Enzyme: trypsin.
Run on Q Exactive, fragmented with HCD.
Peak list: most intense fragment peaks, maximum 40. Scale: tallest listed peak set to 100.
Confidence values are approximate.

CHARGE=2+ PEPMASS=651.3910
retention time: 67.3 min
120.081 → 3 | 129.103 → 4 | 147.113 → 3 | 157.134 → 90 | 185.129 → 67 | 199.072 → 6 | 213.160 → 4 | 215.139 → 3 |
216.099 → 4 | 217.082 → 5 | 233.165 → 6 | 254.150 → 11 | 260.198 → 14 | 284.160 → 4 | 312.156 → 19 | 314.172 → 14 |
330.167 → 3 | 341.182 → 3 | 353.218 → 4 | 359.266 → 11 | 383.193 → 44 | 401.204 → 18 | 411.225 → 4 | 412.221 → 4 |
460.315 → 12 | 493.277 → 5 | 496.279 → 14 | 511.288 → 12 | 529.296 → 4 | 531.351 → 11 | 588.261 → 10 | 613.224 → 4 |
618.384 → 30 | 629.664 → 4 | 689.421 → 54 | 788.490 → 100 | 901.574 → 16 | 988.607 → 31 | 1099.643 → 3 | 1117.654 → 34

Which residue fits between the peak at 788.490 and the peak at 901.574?
The difference is 113.084, which corresponds to leucine or isoleucine (L/I), residue mass 113.084.

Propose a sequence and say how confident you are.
{"AIESIVASATVLK": 0.99}

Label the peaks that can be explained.
147.11: y1 +K, 260.20: y2 +L, 359.27: y3 +V, 460.32: y4 +T, 531.35: y5 +A, 618.38: y6 +S, 689.42: y7 +A, 788.49: y8 +V, 901.57: y9 +I, 988.61: y10 +S, 1117.65: y11 +E, 185.13: b2 +AI, 314.17: b3 +E, 401.20: b4 +S, 129.10: y1-H2O, 1099.64: y11-H2O, 383.19: b4-H2O, 496.28: b5-H2O, 157.13: a2, 199.07: internal ES-H2O, 213.16: internal IV, 217.08: internal ES, 312.16: internal IES-H2O, 330.17: internal IES

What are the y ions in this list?
y1, y2, y3, y4, y5, y6, y7, y8, y9, y10 and y11.

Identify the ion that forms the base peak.
The ion y8 gives the peak at m/z 788.490; it corresponds to the last 8 residues (VASATVLK), charge 1+.

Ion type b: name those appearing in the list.
b2, b3 and b4.

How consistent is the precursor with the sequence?
Calc. m/z 651.3874, error +5.5 ppm.